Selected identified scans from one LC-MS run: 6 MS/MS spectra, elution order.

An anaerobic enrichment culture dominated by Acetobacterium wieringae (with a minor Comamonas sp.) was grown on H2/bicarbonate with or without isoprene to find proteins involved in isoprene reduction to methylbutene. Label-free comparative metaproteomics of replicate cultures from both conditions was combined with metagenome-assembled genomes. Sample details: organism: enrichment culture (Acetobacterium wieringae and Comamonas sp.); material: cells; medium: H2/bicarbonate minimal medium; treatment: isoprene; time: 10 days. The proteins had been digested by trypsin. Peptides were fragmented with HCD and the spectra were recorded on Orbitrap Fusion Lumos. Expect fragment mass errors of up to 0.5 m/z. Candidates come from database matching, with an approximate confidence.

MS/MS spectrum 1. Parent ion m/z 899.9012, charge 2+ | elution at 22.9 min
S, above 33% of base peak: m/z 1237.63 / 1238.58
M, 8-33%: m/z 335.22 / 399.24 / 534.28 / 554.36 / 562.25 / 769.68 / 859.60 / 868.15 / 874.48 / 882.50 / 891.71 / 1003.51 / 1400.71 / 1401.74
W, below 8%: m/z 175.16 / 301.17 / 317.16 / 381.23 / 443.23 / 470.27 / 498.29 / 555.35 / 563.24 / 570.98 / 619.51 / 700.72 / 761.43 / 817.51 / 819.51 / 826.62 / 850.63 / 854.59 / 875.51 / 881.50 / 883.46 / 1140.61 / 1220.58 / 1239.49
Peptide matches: {"M(+15.99)NHYPHELSGGEQQR": "99%"}
Modified residues: oxidation on M1
Formula: C74H111N25O26S
Theoretical neutral mass: 1797.7853 Da
Error: +1.4 ppm
Bonds covered: 9 of 14
Precursor neutral mass: 1797.788 Da
Fragment assignments:
y1	175.16
b3	399.24
a4	534.28
b9-H2O²⁺	554.36
b4	562.25
b4+i	563.24
y10²⁺	570.98
y11²⁺	619.51
y7	761.43
y13²⁺	769.68
y14-H2O²⁺	817.51
y14²⁺	826.62
y8	874.48
y8+i	875.51
precursor-NH3²⁺	891.71
y9	1003.51
y10	1140.61
y11-NH3	1220.58
y11	1237.63
y11+i	1238.58
y12	1400.71
y12+i	1401.74

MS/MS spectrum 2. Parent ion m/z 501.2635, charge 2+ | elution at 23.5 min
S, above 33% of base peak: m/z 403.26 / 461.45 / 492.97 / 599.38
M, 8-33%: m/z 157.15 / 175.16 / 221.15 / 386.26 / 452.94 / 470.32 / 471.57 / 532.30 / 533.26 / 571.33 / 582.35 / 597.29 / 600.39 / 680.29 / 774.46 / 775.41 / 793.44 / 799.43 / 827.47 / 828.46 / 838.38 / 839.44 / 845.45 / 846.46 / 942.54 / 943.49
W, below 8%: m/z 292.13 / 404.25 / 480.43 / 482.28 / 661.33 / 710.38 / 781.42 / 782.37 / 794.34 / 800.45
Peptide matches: {"RAIEEPMR": "99%"}
Modified residues: none
Formula: C41H72N14O13S
Theoretical neutral mass: 1000.5124 Da
Error: +0.0 ppm
Bonds covered: 6 of 7
Precursor neutral mass: 1000.512 Da
Fragment assignments:
y1-H2O	157.15
y1	175.16
y3-NH3	386.26
y3	403.26
y3+i	404.25
b4	470.32
y4	532.30
a5	571.33
b5-NH3	582.35
b5	599.38
b5+i	600.39
y5	661.33
y6	774.46
y6+i	775.41
a7	799.43
b7	827.47
y7	845.45
y7+i	846.46

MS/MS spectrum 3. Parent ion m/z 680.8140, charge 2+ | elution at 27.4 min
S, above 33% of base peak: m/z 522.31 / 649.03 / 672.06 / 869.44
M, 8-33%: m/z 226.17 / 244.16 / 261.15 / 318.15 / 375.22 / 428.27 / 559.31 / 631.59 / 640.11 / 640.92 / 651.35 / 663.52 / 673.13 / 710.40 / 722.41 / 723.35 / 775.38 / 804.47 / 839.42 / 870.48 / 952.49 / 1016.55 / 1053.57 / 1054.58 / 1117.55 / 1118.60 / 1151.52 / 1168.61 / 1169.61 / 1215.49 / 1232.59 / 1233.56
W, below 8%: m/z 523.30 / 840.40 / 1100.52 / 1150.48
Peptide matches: {"KDTM(+15.99)FAEFGGNK": "99%"}
Modified residues: oxidation on M4
Formula: C59H89N15O20S
Theoretical neutral mass: 1359.6129 Da
Error: +0.4 ppm
Bonds covered: 10 of 11
Precursor neutral mass: 1359.613 Da
Fragment assignments:
b2-H2O	226.17
b2	244.16
y2	261.15
y3	318.15
y4	375.22
y5	522.31
y5+i	523.30
y10²⁺	559.31
y6	651.35
precursor-H2O²⁺	672.06
b6	710.40
y7	722.41
y7+i	723.35
b7	839.42
b7+i	840.40
y8	869.44
y8+i	870.48
y9	1016.55
y10	1117.55
y10+i	1118.60
y11-NH3	1215.49
y11	1232.59
y11+i	1233.56

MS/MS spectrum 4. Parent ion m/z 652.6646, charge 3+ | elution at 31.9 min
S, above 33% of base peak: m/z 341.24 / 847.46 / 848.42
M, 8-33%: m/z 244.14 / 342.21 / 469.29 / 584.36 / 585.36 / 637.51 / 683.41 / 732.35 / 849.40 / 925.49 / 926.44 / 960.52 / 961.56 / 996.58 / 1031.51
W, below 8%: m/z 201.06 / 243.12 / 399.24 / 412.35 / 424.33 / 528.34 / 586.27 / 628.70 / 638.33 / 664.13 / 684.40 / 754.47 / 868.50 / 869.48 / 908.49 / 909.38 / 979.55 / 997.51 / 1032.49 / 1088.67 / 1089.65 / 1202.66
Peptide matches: {"RLEEGFDIAGNAVDGAPPK": "99%"}
Modified residues: none
Formula: C85H134N24O29
Theoretical neutral mass: 1954.9749 Da
Error: -1.5 ppm
Bonds covered: 14 of 18
Precursor neutral mass: 1954.972 Da
Fragment assignments:
y2	244.14
y3	341.24
b3	399.24
y4	412.35
b7²⁺	424.33
y5	469.29
b4	528.34
y6	584.36
b12²⁺	637.51
y7	683.41
y7+i	684.40
b6	732.35
y8	754.47
b7	847.46
b7+i	848.42
y9	868.50
y9+i	869.48
y10-NH3	908.49
y10-NH3+i	909.38
y10	925.49
y10+i	926.44
b8	960.52
b8+i	961.56
y11-NH3	979.55
y11	996.58
y11+i	997.51
b9	1031.51
b9+i	1032.49
b10	1088.67
b10+i	1089.65
b11	1202.66

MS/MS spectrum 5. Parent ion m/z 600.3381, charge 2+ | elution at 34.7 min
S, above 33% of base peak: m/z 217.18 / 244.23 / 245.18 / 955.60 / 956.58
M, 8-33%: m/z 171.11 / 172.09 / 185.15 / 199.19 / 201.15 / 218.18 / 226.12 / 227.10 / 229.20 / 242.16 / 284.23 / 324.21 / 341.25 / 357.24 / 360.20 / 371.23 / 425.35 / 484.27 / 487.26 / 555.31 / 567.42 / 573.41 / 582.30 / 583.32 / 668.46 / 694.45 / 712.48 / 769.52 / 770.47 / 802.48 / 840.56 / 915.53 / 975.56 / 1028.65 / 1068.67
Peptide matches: {"MLDATTPLLPK": "99%"}
Modified residues: none
Formula: C54H94N12O16S
Theoretical neutral mass: 1198.6631 Da
Error: -1.2 ppm
Bonds covered: 8 of 10
Precursor neutral mass: 1198.662 Da
Fragment assignments:
a2	217.18
y2-H2O	226.12
y2	244.23
y5²⁺	284.23
y3	357.24
b3	360.20
y5	567.42
y6	668.46
y7	769.52
y7+i	770.47
y8	840.56
y9	955.60
y10	1068.67

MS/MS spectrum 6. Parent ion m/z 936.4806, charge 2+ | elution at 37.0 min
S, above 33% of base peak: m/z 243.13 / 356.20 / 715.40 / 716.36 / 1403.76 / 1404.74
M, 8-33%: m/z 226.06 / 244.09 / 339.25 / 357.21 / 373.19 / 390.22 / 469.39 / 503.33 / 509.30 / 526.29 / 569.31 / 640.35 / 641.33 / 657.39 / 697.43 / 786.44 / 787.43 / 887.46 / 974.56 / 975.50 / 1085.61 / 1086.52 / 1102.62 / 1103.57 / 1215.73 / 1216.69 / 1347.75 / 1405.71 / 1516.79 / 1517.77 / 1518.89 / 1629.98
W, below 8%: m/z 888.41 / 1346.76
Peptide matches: {"NQILGMIQSTAPDLQDK": "99%"}
Modified residues: none
Formula: C79H134N22O28S
Theoretical neutral mass: 1870.9459 Da
Error: +0.4 ppm
Bonds covered: 12 of 16
Precursor neutral mass: 1870.947 Da
Fragment assignments:
b2-NH3	226.06
b2	243.13
b3-NH3	339.25
b3	356.20
b3+i	357.21
y3-NH3	373.19
y3	390.22
b4	469.39
y4	503.33
b5-NH3	509.30
b5	526.29
b6-NH3	640.35
b6	657.39
y6-H2O	697.43
y6	715.40
y6+i	716.36
y7	786.44
y7+i	787.43
y8	887.46
y8+i	888.41
y9	974.56
y9+i	975.50
y10-NH3	1085.61
y10	1102.62
y10+i	1103.57
y11	1215.73
y11+i	1216.69
y12	1346.76
y13	1403.76
y13+i	1404.74
y14	1516.79
y14+i	1517.77
y15	1629.98